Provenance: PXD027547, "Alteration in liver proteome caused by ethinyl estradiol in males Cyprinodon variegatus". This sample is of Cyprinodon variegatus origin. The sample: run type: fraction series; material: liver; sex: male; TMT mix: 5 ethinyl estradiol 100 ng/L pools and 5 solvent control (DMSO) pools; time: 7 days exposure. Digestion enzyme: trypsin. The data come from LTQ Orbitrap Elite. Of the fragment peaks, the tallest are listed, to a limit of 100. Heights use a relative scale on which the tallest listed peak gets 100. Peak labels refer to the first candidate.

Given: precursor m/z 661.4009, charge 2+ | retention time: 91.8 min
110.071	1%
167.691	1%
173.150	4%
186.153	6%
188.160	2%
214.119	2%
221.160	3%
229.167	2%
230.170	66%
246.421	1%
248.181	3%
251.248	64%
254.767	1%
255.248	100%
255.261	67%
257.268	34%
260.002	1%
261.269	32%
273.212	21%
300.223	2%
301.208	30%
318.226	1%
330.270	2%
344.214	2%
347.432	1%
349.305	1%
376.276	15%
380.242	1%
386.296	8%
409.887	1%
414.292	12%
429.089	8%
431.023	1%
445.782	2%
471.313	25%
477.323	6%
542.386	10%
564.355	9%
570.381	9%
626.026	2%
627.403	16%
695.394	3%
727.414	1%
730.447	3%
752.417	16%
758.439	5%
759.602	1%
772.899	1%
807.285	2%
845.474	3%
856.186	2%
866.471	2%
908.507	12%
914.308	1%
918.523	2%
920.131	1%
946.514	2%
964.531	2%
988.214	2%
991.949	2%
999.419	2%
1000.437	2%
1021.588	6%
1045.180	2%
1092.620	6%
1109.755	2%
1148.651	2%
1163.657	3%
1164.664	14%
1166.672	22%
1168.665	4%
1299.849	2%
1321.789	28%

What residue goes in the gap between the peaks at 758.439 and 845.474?
Observed difference: 87.035. Matching residue: serine (S). Residue mass: 87.032.

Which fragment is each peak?
376.276: y1, 477.323: y2, 564.355: y3, 695.394: y4, 752.417: y5, 908.507: y7, 1021.588: y8, 301.208: b1, 414.292: b2, 471.313: b3, 570.381: b4, 627.403: b5, 758.439: b6, 845.474: b7, 946.514: b8, 273.212: a1, 386.296: a2, 542.386: a4, 730.447: a6, 918.523: a8, 1321.789: prec, 214.119: int(GVG), 230.170: cleaved tag

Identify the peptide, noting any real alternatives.
(tmt)-ALGVGMSTK(tmt) [0.99]

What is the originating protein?
Peroxisomal multifunctional enzyme type 2 (A0A3Q2GPE7), residues 349 to 357.

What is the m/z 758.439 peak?
You are looking at b6 at m/z 758.439, which corresponds to the first 6 residues (ALGVGM), charge 1+.

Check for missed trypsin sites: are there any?
The peptide contains none.